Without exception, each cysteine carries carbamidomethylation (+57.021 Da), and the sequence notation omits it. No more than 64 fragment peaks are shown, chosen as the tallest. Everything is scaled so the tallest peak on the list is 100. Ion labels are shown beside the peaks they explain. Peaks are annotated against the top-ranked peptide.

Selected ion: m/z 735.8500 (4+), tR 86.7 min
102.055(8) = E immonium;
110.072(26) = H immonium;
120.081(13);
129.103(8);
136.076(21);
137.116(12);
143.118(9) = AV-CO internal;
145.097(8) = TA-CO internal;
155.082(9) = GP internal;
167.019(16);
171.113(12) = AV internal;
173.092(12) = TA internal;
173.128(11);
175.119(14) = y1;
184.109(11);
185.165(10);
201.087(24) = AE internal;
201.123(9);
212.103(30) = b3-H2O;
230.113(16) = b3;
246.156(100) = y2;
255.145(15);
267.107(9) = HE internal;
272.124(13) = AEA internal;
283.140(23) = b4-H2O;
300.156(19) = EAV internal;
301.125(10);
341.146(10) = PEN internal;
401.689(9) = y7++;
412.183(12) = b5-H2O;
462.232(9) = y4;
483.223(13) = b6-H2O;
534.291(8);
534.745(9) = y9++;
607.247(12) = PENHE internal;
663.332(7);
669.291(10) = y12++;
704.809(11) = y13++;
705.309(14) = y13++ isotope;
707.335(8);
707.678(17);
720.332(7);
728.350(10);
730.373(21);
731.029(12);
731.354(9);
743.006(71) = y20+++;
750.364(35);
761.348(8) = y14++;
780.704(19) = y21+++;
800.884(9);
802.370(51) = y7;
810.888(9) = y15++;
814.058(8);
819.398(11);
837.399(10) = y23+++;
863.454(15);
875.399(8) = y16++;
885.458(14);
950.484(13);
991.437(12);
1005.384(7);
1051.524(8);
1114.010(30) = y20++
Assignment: AGTAEAVIPENHEVLAGPDEHPQDTDAR at M+1 (90%)
Molecular formula: C123H191N37O47; Intensity explained: 64%; Species: Homo sapiens; Measured neutral mass: 2939.371 Da (M+1 peak); Stretches of unproven order: A1-T3, A4-E5, A6-V7, P9-H12, G17-D19, E20-H21, P22-D24, T25-D26

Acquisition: The specimen is from Homo sapiens. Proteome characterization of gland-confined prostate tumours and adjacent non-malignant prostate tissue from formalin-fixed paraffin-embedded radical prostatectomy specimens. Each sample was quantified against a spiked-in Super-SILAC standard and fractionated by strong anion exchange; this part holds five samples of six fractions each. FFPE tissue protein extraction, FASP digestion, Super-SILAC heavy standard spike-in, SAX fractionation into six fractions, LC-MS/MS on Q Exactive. Experimental condition: material: prostate tissue, formalin-fixed paraffin-embedded; method: Super-SILAC spike-in standard, SAX fractionation, Q Exactive; extract: whole cell protein extract, FASP digest. Proteins were digested with trypsin. The experiment used HCD for fragmentation.